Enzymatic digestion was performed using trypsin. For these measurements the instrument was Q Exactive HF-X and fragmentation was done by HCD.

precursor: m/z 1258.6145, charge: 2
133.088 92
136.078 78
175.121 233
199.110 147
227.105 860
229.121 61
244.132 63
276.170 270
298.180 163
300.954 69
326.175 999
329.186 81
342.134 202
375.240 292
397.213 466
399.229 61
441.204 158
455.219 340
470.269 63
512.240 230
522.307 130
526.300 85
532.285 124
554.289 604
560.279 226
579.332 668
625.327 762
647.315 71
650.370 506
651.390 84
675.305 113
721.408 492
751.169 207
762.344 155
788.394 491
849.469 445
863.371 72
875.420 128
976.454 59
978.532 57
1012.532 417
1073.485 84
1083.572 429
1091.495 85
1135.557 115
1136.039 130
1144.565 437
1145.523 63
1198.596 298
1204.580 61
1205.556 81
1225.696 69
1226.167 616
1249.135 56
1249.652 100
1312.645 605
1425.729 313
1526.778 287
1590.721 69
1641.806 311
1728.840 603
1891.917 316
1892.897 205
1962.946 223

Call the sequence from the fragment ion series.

Given a precursor m/z of 1258.6145 and a charge of 2+, the neutral mass equals 2515.214 Da.

y series read C-terminus first; origin at water plus a proton (19.018):
y1 175.121: +156.103 = R
y2 276.170: +101.049 = T
y3 375.240: +99.070 = V
y4 522.307: +147.067 = F
y5 579.332: +57.025 = G
y6 650.370: +71.038 = A
y7 721.408: +71.038 = A
y8 849.469: +128.061 = Q
y9 1012.532: +163.063 = Y
y10 1083.572: +71.040 = A
y11 1198.596: +115.024 = D
y12 1312.645: +114.049 = N
y13 1425.729: +113.084 = L/I
y14 1526.778: +101.049 = T
y15 1641.806: +115.028 = D
y16 1728.840: +87.034 = S
y17 1891.917: +163.077 = Y
y18 1962.946: +71.029 = A
From the final y ion to the full peptide (MH+): 553.28 = a gap, left open

b series, reading in from the N-terminus, initial value a proton (1.007):
b2 229.121: +228.114 = a gap that fits D + L/I, or E + V (order open)
b3 326.175: +97.054 = P
b4 455.219: +129.044 = E
b5 554.289: +99.070 = V
b6 625.327: +71.038 = A
b7 788.394: +163.067 = Y
b8 875.420: +87.026 = S
b10 1091.495: +216.075 = a gap that fits C + L/I, or D + T, or E + S (order open)
b11 1204.580: +113.085 = L/I

Partial sequence: <gap 228.114>PEVAYSDTLNDAYQAAGFVTR. L is written for L/I.

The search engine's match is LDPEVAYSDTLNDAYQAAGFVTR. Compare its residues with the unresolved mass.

Gap 228.114 -> LD (228.111)
The whole peptide comes to 2515.187 Da, against 2515.214 measured.

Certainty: 99%
Assigned peaks: imm. Y (136.078), y1 (175.121), internal PE-CO (199.110), internal PE (227.105), b2 (229.121), y2 (276.170), a3 (298.180), b3 (326.175), internal TLN (329.186), internal DPE (342.134), y3 (375.240), internal PEVA (397.213), internal DPEV (441.204), b4 (455.219), y4 (522.307), b5 (554.289), internal PEVAY (560.279), y5 (579.332), b6 (625.327), internal PEVAYS (647.315), y6 (650.370), y7 (721.408), b7 (788.394), y8 (849.469), b8 (875.420), y9 (1012.532), b10-H2O (1073.485), y10 (1083.572), b10 (1091.495), y21-H2O^2+ (1135.557), y21-NH3^2+ (1136.039), y21^2+ (1144.565), y11 (1198.596), b11 (1204.580), y12 (1312.645), y13 (1425.729), y14 (1526.778), y15 (1641.806), y16 (1728.840), y17 (1891.917), y18 (1962.946)